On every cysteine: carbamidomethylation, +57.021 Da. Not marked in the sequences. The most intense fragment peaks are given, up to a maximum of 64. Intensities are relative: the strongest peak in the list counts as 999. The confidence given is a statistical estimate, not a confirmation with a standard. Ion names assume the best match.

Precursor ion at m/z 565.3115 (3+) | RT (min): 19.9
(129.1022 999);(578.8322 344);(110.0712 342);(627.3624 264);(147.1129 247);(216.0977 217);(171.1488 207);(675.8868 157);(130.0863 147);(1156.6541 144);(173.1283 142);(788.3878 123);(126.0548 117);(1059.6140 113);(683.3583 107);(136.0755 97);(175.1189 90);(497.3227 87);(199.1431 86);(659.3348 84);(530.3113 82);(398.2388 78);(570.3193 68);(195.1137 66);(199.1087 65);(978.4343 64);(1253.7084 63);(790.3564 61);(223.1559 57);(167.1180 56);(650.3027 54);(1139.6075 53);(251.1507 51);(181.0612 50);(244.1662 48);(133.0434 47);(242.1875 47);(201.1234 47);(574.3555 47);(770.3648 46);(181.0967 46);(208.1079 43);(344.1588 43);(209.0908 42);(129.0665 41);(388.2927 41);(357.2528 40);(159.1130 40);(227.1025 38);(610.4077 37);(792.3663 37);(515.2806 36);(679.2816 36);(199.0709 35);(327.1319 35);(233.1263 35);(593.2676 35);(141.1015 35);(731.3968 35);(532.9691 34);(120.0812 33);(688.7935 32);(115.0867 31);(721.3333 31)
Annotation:
129.1022,y1-H2O
578.8322,y10++
110.0712,imm. H
627.3624,y11++
147.1129,y1
216.0977,b2
675.8868,y12++
130.0863,y1-NH3
1156.6541,y10
1059.6140,y9
497.3227,y4
530.3113,y9++
570.3193,y10-NH3++
195.1137,int PP
1253.7084,y11
223.1559,int HL-CO
167.1180,int PP-CO
251.1507,int HL
244.1662,y2
344.1588,b3
610.4077,y5
199.0709,b2-NH3
327.1319,b3-NH3
731.3968,y13-NH3++
Peptide call: SQQPPPPSQHLPRPK (high, 99%)
Theoretical neutral mass: 1692.9060 Da; Precursor mass error: +3.9 ppm; Matched intensity: 61%; Bond coverage: 9 of 14; Protein: Adenylate cyclase type 7 (ADCY7, P51828); Location: 457-471; Taxon: Homo sapiens; Observed mass: 1692.913 Da; Residues whose order the peaks leave open: S1-Q2, P7-H10, P12-R13
Another precursor seems to contribute: AHSPAEGASVESSSPGPK/3 at m/z 565.60, with y4 398.2388, b6 593.2676, y7 659.3348, b8 721.3333

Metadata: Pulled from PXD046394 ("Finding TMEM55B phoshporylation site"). Taxonomy: Homo sapiens. GFP-Trap immunoprecipitation from U2OS lysates, SDS-PAGE, and excision of gel bands. Proteins were reduced with TCEP, alkylated with chloroacetamide and digested with chymotrypsin. Analysed by nanoLC on an Orbitrap Fusion Lumos; phosphosites scored with Mascot/ptmRS. Experimental condition: strain: U2OS; material: cells; genotype: TMEM55B wild type-GFP expression (adenovirus); treatment: sodium arsenite; dose: 300 µM; time: 2 h; extract: GFP pull-down, gel band, chymotrypsin digest. Instrument and fragmentation method: Orbitrap Fusion Lumos, HCD.